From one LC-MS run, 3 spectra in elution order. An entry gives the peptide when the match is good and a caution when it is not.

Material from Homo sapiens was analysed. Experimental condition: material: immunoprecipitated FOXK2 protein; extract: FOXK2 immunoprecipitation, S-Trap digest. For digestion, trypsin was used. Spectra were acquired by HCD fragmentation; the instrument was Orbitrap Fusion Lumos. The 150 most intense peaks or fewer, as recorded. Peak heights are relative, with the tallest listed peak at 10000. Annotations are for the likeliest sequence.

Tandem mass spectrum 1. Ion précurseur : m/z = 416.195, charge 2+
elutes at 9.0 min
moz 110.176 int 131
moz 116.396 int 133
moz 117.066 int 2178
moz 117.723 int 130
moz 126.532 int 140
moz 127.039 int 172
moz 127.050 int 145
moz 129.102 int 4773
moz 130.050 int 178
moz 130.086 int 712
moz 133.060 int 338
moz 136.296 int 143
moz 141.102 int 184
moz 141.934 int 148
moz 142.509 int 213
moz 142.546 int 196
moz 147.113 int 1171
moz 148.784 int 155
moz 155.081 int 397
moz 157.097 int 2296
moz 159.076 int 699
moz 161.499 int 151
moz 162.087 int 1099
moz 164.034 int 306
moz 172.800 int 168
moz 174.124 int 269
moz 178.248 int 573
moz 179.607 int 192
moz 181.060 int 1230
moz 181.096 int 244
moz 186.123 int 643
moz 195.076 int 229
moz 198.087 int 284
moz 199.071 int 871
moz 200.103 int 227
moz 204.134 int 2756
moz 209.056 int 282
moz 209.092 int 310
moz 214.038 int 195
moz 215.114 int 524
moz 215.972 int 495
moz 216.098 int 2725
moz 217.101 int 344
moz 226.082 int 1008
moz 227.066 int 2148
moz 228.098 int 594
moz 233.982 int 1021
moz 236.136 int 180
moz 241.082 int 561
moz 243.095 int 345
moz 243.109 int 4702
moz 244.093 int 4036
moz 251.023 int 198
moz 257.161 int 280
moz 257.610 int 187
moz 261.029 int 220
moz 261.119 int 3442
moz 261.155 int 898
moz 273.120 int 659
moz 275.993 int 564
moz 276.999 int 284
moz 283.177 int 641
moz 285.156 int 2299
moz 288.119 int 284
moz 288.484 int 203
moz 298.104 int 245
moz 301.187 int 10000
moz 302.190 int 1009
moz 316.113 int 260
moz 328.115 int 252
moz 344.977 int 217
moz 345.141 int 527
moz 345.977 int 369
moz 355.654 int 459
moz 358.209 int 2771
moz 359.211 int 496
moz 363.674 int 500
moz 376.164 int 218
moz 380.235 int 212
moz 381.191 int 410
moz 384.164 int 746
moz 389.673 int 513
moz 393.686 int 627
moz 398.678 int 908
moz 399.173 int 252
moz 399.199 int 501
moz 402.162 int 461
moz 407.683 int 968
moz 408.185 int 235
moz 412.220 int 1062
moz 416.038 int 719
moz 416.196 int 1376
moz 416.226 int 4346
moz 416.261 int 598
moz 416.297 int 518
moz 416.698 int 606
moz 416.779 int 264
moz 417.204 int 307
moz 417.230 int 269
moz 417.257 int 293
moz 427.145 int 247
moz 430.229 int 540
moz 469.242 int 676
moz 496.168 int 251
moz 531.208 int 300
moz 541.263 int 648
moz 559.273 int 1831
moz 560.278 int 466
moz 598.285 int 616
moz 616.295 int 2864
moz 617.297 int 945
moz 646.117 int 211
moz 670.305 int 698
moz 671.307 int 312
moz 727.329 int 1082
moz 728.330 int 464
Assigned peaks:
- y1 +K, 147.113
- y2 +G, 204.134
- y3 +P, 301.187
- y4 +E, 430.229
- y5 +E[Carbamidomethyl], 616.295
- b2 +SQ, 216.098
- b3 +E[Carbamidomethyl], 402.162
- b4 +E, 531.208
- y1-H2O, 129.102
- y1-NH3, 130.086
- y2-H2O, 186.123
- y3-H2O, 283.177
- y4-H2O, 412.220
- y5-H2O, 598.285
- y6-NH3, 727.329
- y6-H2O^2, 363.674
- b2-H2O, 198.087
- b2-NH3, 199.071
- p-NH3^2, 407.683
- p^2, 416.196
- b2 isotope, 217.101
- y3 isotope, 302.190
- p-NH3^2 isotope, 408.185
- y5 isotope, 617.297
- y6-NH3 isotope, 728.330
Best match: SQE[Carbamidomethyl]EPGK [60%]; else [Carbamidomethyl]-SQEEPGK [5%]; else SQEE[Carbamidomethyl]PGK [5%]
These differ only in where the modification sits.

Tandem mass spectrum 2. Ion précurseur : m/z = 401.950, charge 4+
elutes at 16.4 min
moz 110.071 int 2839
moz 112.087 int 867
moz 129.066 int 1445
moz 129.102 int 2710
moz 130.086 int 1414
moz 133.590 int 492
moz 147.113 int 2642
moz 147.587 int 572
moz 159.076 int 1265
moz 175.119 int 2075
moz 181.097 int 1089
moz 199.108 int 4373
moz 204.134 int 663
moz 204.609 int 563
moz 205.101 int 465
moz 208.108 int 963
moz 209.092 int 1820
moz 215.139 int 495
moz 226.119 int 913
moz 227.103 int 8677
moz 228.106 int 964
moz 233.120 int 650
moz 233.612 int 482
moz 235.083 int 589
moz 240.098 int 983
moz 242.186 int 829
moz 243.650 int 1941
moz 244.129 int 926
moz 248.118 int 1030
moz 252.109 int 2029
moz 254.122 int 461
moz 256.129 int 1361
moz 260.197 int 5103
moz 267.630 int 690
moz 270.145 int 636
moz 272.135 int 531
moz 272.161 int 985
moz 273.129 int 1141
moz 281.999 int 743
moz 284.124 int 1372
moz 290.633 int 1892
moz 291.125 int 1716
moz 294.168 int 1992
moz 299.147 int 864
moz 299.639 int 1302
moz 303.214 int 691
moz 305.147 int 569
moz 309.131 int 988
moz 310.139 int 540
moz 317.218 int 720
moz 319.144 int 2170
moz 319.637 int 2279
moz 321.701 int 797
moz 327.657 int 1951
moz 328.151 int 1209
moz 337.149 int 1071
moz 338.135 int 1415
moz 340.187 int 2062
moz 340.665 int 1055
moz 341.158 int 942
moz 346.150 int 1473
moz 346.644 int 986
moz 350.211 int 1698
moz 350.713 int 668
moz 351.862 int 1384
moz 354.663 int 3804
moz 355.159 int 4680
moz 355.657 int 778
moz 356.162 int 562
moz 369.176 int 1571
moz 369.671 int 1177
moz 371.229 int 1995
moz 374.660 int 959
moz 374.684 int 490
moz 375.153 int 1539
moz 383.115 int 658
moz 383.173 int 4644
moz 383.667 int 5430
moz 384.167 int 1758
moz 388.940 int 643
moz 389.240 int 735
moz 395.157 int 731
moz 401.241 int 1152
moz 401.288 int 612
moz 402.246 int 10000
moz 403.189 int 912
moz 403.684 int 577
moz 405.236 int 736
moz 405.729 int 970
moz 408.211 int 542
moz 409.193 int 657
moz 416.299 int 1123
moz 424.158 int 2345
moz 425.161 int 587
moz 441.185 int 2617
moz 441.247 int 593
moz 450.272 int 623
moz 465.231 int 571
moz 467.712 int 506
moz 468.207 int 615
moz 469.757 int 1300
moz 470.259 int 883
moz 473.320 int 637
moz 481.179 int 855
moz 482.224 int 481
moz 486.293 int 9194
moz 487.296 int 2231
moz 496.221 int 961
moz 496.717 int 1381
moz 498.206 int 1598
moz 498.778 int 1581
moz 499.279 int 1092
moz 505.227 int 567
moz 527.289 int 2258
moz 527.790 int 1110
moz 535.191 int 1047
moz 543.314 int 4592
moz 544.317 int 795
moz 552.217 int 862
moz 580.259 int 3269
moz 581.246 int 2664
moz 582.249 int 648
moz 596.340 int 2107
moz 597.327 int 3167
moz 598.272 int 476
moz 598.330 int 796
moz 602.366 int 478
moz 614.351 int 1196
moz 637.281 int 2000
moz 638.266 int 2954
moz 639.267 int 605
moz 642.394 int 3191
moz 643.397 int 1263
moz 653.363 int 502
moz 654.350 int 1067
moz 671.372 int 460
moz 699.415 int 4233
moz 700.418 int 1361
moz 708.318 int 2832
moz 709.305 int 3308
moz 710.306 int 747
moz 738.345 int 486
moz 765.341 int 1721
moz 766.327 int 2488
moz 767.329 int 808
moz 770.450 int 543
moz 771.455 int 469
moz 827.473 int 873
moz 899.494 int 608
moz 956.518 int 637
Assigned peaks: no assignments
Best match: unassigned

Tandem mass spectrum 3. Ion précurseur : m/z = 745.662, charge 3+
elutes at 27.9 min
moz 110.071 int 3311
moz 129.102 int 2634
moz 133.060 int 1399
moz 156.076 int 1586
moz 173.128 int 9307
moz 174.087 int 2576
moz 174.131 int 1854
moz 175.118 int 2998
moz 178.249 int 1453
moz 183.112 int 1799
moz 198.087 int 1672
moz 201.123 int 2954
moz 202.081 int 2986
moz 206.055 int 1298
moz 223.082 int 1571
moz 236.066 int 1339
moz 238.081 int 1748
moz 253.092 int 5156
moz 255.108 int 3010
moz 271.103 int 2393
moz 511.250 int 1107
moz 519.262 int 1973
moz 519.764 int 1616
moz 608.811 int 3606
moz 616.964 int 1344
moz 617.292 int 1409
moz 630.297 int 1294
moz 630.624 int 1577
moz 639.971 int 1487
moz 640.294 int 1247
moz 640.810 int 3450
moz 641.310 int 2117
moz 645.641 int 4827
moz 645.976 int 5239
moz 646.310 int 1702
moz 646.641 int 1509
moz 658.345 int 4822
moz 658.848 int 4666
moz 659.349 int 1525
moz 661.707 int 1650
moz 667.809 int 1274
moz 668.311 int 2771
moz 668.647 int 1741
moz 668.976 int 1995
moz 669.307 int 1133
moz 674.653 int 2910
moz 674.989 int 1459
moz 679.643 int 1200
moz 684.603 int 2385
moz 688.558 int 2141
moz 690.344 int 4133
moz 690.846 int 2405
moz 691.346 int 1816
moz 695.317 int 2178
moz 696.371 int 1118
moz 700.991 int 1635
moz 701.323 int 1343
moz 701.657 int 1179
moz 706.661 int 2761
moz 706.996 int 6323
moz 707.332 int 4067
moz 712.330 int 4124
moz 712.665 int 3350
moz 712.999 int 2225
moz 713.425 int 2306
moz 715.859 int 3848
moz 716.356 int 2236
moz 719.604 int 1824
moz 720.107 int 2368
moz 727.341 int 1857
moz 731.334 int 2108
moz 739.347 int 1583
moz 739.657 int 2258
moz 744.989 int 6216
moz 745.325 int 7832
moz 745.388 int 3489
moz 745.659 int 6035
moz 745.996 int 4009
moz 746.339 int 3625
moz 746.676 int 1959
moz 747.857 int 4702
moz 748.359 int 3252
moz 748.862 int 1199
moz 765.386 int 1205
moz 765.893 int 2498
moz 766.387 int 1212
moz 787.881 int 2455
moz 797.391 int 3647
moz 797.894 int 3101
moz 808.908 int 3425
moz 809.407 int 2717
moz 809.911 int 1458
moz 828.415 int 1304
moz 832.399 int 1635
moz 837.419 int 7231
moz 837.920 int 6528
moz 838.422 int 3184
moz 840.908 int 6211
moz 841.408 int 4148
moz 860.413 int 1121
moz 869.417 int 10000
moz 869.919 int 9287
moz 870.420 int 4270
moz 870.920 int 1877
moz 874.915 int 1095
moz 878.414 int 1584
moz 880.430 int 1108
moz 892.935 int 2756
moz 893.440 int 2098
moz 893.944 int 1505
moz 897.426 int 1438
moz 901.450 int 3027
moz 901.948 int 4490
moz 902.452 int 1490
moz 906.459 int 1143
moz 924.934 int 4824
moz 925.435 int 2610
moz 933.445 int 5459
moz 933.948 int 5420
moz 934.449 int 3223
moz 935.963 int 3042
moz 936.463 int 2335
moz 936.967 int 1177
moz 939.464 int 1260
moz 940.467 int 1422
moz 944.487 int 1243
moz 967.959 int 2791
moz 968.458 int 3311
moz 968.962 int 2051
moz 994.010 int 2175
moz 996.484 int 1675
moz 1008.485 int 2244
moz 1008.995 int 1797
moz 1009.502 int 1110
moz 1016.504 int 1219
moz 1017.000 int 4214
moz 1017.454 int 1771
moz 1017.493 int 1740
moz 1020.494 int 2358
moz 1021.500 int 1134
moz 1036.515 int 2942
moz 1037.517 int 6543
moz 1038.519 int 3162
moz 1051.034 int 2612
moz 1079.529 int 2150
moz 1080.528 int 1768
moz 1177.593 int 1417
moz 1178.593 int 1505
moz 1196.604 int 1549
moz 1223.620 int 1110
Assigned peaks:
- y1 +R, 175.118
- y11^2, 640.810
- y12^2 +V, 690.344
- y13^2 +D, 747.857
- y14^2 +V, 797.391
- y15^2 +S, 840.908
- y16^2 +G, 869.417
- y17^2 +Q, 933.445
- b2 +NS, 202.081
- y11-CH4SO^2, 608.811
- y12-CH4SO^2, 658.345
- y13-CH4SO^2, 715.859
- y13-NH3^2, 739.347
- y15-CH4SO^2, 808.908
- y15-NH3^2, 832.399
- y16-CH4SO^2, 837.419
- y16-H2O^2, 860.413
- y17-CH4SO^2, 901.450
- y17-NH3^2, 924.934
- y18-H3PO4^2, 967.959
- b3-H3PO4, 271.103
- a2, 174.087
- p^3, 745.325
- imm H, 110.071
- y11^2 isotope, 641.310
- y12-CH4SO^2 isotope, 658.848
- y12-CH4SO^2 2nd isotope, 659.349
- y12^2 isotope, 690.846
- y12^2 2nd isotope, 691.346
- y13-CH4SO^2 isotope, 716.356
- p^3 isotope, 745.659
- p^3 2nd isotope, 745.996
- y13^2 isotope, 748.359
- y13^2 2nd isotope, 748.862
- y14^2 isotope, 797.894
- y15-CH4SO^2 isotope, 809.407
- y15-CH4SO^2 2nd isotope, 809.911
- y16-CH4SO^2 isotope, 837.920
- y16-CH4SO^2 2nd isotope, 838.422
- y15^2 isotope, 841.408
- y16^2 isotope, 869.919
- y16^2 2nd isotope, 870.420
- y16^2 3rd isotope, 870.920
- y17-CH4SO^2 isotope, 901.948
- y17-CH4SO^2 2nd isotope, 902.452
- y17-NH3^2 isotope, 925.435
- y17^2 isotope, 933.948
- y17^2 2nd isotope, 934.449
- y18-H3PO4^2 isotope, 968.458
- y18-H3PO4^2 2nd isotope, 968.962
Best match: NSS[Phospho]QGSVDVSM[Oxidation]GHSSFISRR picked at isotope +1 [85%]
Share of listed intensity explained: 46%; Protein's organism: Homo sapiens